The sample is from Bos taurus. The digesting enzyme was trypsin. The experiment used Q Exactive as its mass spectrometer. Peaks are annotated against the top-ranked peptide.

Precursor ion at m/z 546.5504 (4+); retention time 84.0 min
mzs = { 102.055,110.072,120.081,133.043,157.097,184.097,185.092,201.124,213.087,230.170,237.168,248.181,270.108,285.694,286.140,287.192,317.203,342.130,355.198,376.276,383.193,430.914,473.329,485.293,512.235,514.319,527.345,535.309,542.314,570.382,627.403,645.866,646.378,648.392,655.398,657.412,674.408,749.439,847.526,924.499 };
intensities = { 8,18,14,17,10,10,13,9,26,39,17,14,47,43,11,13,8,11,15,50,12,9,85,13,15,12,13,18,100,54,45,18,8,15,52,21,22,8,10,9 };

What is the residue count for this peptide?
Its length is 17 residues.

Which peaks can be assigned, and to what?
102.055 → imm. E
133.043 → imm. C(cam)
157.097 → int SP-CO
185.092 → int SP
201.124 → int LS
230.170 → cleaved tag
237.168 → y2^2+
270.108 → int PGD
285.694 → y3^2+
286.140 → int GDI
287.192 → b1
376.276 → y1
383.193 → int IPGD
473.329 → y2
485.293 → b3
512.235 → int PGDIE
514.319 → a4
542.314 → b4
570.382 → y3
627.403 → a5
655.398 → b5
657.412 → y4
924.499 → b8

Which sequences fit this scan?
#1 (+229.16)-GPTGIPGDIESC(+57.02)LSPPK(+229.16)	firm

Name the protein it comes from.
Protein HP-25 homolog 2 (Q2KIU3), residues 70 to 86; it is shared, with other genes numbering 2.

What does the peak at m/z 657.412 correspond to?
You are looking at y4 at m/z 657.412, which corresponds to the last 4 residues (SPPK), charge 1+.